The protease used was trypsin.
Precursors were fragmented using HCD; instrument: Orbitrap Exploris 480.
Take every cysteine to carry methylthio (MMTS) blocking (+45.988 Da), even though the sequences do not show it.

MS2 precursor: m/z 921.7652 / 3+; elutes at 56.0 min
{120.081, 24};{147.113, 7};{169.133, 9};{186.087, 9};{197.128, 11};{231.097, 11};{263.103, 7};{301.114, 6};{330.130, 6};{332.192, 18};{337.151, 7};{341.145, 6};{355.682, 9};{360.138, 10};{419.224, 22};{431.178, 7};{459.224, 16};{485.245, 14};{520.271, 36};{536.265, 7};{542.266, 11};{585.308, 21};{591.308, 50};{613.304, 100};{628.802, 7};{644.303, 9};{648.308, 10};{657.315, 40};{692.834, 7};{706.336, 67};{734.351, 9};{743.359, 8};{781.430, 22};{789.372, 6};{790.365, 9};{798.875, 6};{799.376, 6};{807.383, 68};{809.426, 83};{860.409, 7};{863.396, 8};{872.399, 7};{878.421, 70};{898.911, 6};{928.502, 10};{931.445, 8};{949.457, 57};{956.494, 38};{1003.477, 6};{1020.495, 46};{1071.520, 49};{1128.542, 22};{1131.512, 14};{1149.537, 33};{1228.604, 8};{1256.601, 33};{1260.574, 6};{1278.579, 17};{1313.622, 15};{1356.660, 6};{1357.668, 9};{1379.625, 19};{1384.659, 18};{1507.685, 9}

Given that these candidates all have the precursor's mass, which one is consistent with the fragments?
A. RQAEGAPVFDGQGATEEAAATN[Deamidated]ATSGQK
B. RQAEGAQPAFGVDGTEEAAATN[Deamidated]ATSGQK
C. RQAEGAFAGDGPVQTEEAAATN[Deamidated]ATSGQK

Answer: A

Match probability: 99%
Fragment annotation: 613.30 b6; 809.43 b8; 878.42 y9; 807.38 y8; 706.34 y7; 949.46 y10; 591.31 y6; 1071.52 b10; 1020.50 y11; 657.32 b13^2+; 956.49 b9; 520.27 y5; 1149.54 y12; 1256.60 b12; 120.08 Imm-F; 419.22 y4; 781.43 a8; 1128.54 b11; 585.31 a6; 1379.63 y14; 332.19 y3; 1384.66 b14; 1278.58 y13; 459.22 int(PVFD); 1313.62 b13; 485.25 b4; 197.13 int(PV); 231.10 int(TE); 542.27 b5; 928.50 a9; 648.31 b13-H2O^2+; 360.14 int(TEE); 1507.69 y16; 186.09 int(GQ); 169.13 int(PV-CO); 644.30 int(PVFDGQ); 1357.67 a14 isotope; 355.68 b7^2+; 734.35 b15-H2O^2+; 863.40 b17-H2O^2+; 931.45 y10-H2O; 1228.60 a12; 743.36 b15^2+; 692.83 b14^2+; 147.11 y1; 860.41 y9-H2O; 872.40 b17^2+; 263.10 int(FD); 536.27 b10^2+; 431.18 int(ATEE); 628.80 b12^2+; 1003.48 y11-NH3; 799.38 b16-H2O^2+ isotope; 1356.66 a14; 301.11 int(DGQ); 798.88 b16-H2O^2+; 330.13 int(EEA); 898.91 b18-H2O^2+; 789.37 y8-H2O; 1260.57 y13-H2O